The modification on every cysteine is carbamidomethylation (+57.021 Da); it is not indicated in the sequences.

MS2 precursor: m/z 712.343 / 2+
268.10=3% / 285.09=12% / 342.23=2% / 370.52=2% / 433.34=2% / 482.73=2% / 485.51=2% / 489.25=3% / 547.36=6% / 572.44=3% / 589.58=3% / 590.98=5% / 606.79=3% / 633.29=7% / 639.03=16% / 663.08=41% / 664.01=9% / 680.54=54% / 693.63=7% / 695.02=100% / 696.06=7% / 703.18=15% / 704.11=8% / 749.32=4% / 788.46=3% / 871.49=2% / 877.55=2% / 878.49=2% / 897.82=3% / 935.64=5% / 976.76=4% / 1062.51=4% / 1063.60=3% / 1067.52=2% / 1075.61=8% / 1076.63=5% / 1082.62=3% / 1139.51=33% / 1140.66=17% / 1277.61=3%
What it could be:
1. FHGM[Oxidation]FLQNASQK (prob. 99%)
Mods: oxidation on M4; Calculated monoisotopic mass: 1422.6714 Da; Taxon: Homo sapiens; Precursor neutral mass: 1422.671 Da
Peaks accounted for:
285.09  b2
342.23  b3
433.34  y4
489.25  b4
547.36  y5
639.03  y11(2+)
703.18  p-H2O(2+)
749.32  b6
788.46  y7
877.55  b7
935.64  y8
1062.51  b9
1063.60  b9 M+1
1082.62  y9
1139.51  y10
1140.66  y10 M+1
1277.61  b11

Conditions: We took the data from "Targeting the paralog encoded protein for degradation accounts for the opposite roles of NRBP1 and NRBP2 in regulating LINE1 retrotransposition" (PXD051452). organism=Homo sapiens. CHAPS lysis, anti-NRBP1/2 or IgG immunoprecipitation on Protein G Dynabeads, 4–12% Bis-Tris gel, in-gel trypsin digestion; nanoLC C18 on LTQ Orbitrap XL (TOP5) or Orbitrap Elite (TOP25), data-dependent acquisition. Experimental condition: strain: MCF-7; material: cells; extract: immunoprecipitate, in-gel trypsin digest. Proteins were proteolysed with trypsin. Fragment tolerance: 0.5 m/z.